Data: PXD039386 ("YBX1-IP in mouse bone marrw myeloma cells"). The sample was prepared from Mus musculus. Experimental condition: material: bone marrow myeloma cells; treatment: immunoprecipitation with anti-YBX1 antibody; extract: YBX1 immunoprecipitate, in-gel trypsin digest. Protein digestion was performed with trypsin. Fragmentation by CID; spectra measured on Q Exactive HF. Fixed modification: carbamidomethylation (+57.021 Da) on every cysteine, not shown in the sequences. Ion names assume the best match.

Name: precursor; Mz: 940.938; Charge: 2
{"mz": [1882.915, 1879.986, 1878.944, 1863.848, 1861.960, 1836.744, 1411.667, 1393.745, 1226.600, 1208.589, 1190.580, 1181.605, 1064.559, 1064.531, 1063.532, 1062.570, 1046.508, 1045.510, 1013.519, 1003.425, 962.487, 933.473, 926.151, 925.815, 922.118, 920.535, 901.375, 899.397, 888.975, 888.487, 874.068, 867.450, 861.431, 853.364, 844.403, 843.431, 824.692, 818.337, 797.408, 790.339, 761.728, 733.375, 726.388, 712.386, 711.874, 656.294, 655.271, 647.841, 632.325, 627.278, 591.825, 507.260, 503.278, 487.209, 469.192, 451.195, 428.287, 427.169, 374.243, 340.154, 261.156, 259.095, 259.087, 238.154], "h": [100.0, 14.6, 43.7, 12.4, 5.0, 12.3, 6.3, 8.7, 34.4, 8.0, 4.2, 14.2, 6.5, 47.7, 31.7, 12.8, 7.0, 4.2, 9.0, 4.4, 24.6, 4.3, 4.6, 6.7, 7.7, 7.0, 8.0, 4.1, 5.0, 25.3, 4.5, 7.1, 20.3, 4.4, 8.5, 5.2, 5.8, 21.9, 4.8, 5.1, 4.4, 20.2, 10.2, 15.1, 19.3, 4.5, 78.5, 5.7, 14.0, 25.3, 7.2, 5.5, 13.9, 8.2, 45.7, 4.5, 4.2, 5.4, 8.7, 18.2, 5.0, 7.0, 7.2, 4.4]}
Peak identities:
y2 261.156
y3 374.243
y4 503.278
y5 632.325
y6 733.375
y7 861.431
y8 962.487
y9 1063.532
y10 1226.600
b3 340.154
b4 469.192
b5 655.271
b6 818.337
y7-H2O 843.431
y7-NH3 844.403
y9-H2O 1045.510
y9-NH3 1046.508
y10-H2O 1208.589
b7-H2O 901.375
a5 627.278
a6 790.339
internal EE 259.095
internal WYT 451.195
Candidates: {"[-18.0106]-EVEEWYTTQTEELNK": "favoured, 75%"}